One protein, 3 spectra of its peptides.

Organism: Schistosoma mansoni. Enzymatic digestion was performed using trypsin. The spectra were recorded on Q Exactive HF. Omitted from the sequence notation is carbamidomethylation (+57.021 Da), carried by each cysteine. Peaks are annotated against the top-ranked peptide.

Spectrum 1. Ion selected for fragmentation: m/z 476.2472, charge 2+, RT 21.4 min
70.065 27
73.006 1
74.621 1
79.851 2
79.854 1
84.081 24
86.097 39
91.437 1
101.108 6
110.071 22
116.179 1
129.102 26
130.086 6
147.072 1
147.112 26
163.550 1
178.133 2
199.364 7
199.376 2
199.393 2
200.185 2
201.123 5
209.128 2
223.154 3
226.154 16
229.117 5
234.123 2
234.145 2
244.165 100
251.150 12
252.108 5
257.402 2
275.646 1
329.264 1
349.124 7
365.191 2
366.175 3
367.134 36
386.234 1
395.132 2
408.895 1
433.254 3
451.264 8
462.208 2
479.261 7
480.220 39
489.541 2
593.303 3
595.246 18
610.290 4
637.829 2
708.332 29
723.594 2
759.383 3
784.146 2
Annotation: 147.112 y1 +K, 244.165 y2 +P, 610.290 y5 +HND, 229.117 b2 +ID, 479.261 b4 +LH, 593.303 b5 +N, 708.332 b6 +D, 129.102 y1-H2O, 130.086 y1-NH3, 226.154 y2-H2O, 201.123 a2, 451.264 a4, 223.154 LH-CO internal, 251.150 LH internal, 252.108 HN internal, 365.191 LHN internal, 366.175 DLH internal, 367.134 HND internal, 480.220 DLHN internal, 70.065 imm P, 84.081 imm K-NH3, 86.097 imm L/I, 101.108 imm K, 110.071 imm H
Best match: IDLHNDPK
Conf.: 99%
Could also be: -

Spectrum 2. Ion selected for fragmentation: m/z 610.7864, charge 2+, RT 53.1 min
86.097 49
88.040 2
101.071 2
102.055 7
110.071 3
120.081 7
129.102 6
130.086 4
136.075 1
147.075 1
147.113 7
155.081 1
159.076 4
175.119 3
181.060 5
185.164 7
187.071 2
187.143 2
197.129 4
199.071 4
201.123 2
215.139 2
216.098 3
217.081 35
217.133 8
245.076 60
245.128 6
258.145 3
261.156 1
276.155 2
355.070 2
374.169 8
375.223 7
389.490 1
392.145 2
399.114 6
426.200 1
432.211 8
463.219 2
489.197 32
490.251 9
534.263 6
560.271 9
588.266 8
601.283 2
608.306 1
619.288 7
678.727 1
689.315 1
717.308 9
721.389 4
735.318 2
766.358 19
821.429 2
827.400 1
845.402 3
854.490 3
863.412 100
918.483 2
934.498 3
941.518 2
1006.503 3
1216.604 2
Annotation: 147.113 y1 +K, 276.155 y2 +E, 375.223 y3 +V, 490.251 y4 +D, 619.288 y5 +E, 766.358 y6 +F, 863.412 y7 +P, 432.211 y7++, 245.076 b2 +DE, 129.102 y1-H2O, 130.086 y1-NH3, 258.145 y2-H2O, 601.283 y5-H2O, 845.402 y7-H2O, 88.040 a1, 217.081 a2, 217.133 PF-CO internal, 245.128 PF internal, 374.169 PFE internal, 392.145 FED internal, 489.197 PFED internal, 588.266 PFEDV internal, 717.308 PFEDVE internal, 86.097 imm L/I, 102.055 imm E, 120.081 imm F
Best match: DEIPFEDVEK
Conf.: 99%
Could also be: -

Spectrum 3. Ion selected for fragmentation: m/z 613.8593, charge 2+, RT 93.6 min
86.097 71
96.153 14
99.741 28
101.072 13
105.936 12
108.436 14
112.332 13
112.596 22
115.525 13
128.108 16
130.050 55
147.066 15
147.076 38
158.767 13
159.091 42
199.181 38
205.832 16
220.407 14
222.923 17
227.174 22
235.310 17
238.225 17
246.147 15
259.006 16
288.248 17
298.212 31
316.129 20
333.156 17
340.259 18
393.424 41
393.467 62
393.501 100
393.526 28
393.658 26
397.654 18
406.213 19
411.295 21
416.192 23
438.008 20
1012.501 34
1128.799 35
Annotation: 147.076 y1 +Q, 333.156 y2 +W, 227.174 b2 +LL, 340.259 b3 +L, 411.295 b4 +A, 130.050 y1-NH3, 316.129 y2-NH3, 199.181 a2, 298.212 LLA internal, 86.097 imm L/I, 101.072 imm Q, 159.091 imm W
Best match: LLLALIGAEWQ
Conf.: 99%
Could also be: -

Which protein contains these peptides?
Annexin (A0A3Q0KHN3).

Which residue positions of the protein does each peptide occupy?
IDLHNDPK (22-29), DEIPFEDVEK (181-190), LLLALIGAEWQ (344-354).

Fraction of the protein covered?
8% coverage, from 29 of 354 residues.